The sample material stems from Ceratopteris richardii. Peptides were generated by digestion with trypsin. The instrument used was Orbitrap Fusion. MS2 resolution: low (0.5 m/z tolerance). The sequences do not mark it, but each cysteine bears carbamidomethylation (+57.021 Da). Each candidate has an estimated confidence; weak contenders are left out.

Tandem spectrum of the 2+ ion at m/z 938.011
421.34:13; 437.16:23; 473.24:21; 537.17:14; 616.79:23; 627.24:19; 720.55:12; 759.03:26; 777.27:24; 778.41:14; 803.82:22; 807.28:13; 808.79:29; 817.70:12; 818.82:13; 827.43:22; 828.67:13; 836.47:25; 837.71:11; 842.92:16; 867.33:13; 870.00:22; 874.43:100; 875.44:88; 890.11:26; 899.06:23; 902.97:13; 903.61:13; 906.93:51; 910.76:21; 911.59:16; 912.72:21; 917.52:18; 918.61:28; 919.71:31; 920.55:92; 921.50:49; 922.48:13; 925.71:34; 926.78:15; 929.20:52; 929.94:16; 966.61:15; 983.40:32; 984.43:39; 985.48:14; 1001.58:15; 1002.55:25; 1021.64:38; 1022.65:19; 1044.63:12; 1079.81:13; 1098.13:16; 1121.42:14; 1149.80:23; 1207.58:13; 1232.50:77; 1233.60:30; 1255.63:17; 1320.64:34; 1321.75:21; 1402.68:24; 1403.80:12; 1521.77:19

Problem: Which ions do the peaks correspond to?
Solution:
437.16	y3 +YVR
720.55	y6 +PSV
777.27	y7 +G
874.43	y8 +P
1021.64	y9 +F
1149.80	y10 +Q
1320.64	y12 +NG
817.70	y15 2+ +LTV
1001.58	b9
1402.68	y13-NH3
537.17	b5-H2O
836.47	b8-H2O
983.40	b9-H2O
984.43	b9-NH3
929.20	parent-H2O 2+
778.41	y7 iso1
985.48	b9-NH3 iso1
1022.65	y9 iso1
1403.80	y13-NH3 iso1

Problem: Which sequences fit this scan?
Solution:
- QILTVNGQFPGPSVYVR (confident, 99%)

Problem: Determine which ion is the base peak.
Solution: m/z 874.43 is identified as y8, representing the last 8 residues (PGPSVYVR), charge 1+.